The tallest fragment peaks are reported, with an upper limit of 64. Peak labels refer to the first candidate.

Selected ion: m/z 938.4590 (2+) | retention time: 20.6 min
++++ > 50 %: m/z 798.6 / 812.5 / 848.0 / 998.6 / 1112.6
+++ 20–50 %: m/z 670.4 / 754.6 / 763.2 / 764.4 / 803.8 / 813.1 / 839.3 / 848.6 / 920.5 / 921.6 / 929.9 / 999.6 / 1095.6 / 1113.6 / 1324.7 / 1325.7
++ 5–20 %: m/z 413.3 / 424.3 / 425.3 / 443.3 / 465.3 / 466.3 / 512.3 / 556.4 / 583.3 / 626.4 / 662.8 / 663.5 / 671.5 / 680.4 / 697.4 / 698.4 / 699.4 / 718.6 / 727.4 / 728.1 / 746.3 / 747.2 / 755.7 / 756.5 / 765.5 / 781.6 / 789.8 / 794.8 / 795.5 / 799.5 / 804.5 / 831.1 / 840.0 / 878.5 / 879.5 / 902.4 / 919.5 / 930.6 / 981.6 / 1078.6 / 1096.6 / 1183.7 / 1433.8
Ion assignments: 764.4 [y7]; 878.5 [y8 +N]; 1078.6 [y10 +SI]; 1433.8 [y13 +LNK]; 443.3 [b4]; 556.4 [b5 +L]; 670.4 [b6 +N]; 798.6 [b7 +K]; 998.6 [b9 +SI]; 1112.6 [b10 +N]; 1324.7 [b12 +PD]; 727.4 [b13^2 +E]; 763.2 [b14^2 +A]; 812.5 [b15^2 +V]; 848.0 [b16^2 +A]; 981.6 [b9-NH3]; 1095.6 [b10-NH3]; 929.9 [parent-H2O^2]; 671.5 [b6 isotope]; 765.5 [y7 isotope]; 799.5 [b7 isotope]; 999.6 [b9 isotope]; 1096.6 [b10-NH3 isotope]; 1113.6 [b10 isotope]; 1325.7 [b12 isotope]
Assignment: NGRDLNKSINPDEAVAY
Confidence: secure
Modified residues: none | Elemental formula: C79H126N24O29 | Calculated monoisotopic mass: 1874.9123 Da | Precursor mass error: -4.7 ppm | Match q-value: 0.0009 | Neutral mass: 1874.903 Da | Stretches of unproven order: N1-D4, S8-I9, P11-D12

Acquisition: Species of origin: Homo sapiens. Experimental condition: strain: MCF-10A; material: cells, GFP-CELF1 immunoprecipitate gel band; genotype: overexpression of GFP-tagged wild-type CELF1; extract: chymotrypsin digest. Protein digestion was performed with chymotrypsin. Mass spectrometer Orbitrap Fusion Lumos, fragmentation CID. MS2 resolution: low (0.5 m/z tolerance).